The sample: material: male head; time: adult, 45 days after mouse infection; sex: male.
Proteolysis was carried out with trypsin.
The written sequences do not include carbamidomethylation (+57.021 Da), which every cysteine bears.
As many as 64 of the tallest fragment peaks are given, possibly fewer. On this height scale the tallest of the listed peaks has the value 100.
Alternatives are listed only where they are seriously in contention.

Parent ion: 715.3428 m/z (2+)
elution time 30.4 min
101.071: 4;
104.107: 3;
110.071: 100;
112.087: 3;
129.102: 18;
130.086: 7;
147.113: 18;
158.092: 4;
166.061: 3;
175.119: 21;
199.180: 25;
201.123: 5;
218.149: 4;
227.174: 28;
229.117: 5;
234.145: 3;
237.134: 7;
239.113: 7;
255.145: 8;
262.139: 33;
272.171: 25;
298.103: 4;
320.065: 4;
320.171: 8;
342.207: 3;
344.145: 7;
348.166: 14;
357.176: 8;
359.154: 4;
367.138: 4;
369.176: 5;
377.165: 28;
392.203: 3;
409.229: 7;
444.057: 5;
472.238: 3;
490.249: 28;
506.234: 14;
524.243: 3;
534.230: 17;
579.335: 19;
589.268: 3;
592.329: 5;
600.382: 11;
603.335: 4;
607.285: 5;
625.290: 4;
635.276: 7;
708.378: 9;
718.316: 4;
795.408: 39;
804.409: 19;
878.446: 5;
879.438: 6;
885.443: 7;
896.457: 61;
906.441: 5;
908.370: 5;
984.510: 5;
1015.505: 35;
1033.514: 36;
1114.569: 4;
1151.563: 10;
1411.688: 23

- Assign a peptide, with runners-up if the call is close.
  [Gln->pyro-Glu]-QADVHTSEGLHPR
Conf.: 0.99

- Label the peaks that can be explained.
  - y1, 175.119
- y2, 272.171
- y3, 409.229
- y5, 579.335
- y6, 708.378
- y7, 795.408
- y8, 896.457
- y9, 1033.514
- b3, 298.103
- b5, 534.230
- b6, 635.276
- b9, 908.370
- y1-NH3, 158.092
- y2-NH3, 255.145
- y3-NH3, 392.203
- y8-H2O, 878.446
- y9-H2O, 1015.505
- y10-H2O, 1114.569
- a5, 506.234
- a6, 607.285
- internal VH, 237.134
- internal HT, 239.113
- imm Q, 101.071
- imm H, 110.071
- imm R-NH3, 112.087

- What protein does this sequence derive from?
  Putative chaperonin containing t-complex protein 1, zeta subunit, tcpz (G4V5L4), residues 105 to 117.